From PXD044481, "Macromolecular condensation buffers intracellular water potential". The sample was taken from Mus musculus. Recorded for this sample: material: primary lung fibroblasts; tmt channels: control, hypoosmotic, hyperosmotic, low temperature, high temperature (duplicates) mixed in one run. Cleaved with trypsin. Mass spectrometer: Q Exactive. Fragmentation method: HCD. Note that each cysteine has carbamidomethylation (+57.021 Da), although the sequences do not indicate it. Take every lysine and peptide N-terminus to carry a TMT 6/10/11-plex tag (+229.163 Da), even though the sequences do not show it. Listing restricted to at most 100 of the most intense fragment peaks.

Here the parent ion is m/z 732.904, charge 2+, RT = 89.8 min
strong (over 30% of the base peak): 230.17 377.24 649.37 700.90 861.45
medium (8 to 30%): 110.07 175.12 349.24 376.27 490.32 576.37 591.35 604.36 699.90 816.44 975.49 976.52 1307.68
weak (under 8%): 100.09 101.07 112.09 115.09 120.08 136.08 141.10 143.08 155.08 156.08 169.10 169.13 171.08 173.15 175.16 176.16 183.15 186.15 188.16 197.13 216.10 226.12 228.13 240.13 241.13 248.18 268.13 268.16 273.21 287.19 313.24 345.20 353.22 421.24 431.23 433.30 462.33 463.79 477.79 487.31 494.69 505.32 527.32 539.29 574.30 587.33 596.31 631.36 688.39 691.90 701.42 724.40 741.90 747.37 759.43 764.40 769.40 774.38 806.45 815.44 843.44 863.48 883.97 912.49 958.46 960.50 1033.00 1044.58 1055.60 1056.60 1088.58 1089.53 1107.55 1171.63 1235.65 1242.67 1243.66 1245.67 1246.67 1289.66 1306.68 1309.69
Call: FLNPDGSEK
Certainty: 0.99
Alternatives: nothing close
Mods: only the fixed ones | Formula: C60[13C]8H107N13[15N]2O20 | Backbone bonds with an ion: 7 of 8 | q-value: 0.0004 | Observed mass: 1463.793 Da
Assignments: 376.27 y1, 505.32 y2, 649.37 y4, 764.40 y5, 861.45 y6, 431.23 y6 2+, 975.49 y7, 1088.58 y8, 377.24 b1, 490.32 b2, 604.36 b3, 701.42 b4, 816.44 b5, 960.50 b7, 1089.53 b8, 487.31 y2-H2O, 631.36 y4-H2O, 747.37 y5-NH3, 843.44 y6-H2O, 958.46 y7-NH3, 349.24 a1, 462.33 a2, 576.37 a3, 724.40 prec-NH3 2+, 120.08 F immonium, 230.17 whole tag